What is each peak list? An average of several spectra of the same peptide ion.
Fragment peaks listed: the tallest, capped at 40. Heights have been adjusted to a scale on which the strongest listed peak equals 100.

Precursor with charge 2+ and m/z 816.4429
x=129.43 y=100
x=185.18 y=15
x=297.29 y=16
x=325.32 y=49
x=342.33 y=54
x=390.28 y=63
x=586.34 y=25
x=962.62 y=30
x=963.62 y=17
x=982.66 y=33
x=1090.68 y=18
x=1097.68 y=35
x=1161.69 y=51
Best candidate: KLTQAQLAQM[+15.9949]INEK, probability 0.90
Calculated monoisotopic mass: 1630.8712 Da
Bond coverage: 5 of 13
Residues whose order the peaks leave open: K1-Q4, L7-Q9, M10-I11, N12-K14
Peak annotations:
- y3+, 390.28
- y8+, 962.62
- y9+, 1090.68
- y10+, 1161.69
- b9+, 982.66
- b3-H2O+, 325.32
- y8+ isotope, 963.62

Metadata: Biological source: Zea mays. Dissociation method: HCD. Fragment masses are of low resolution, good to about 0.5 m/z.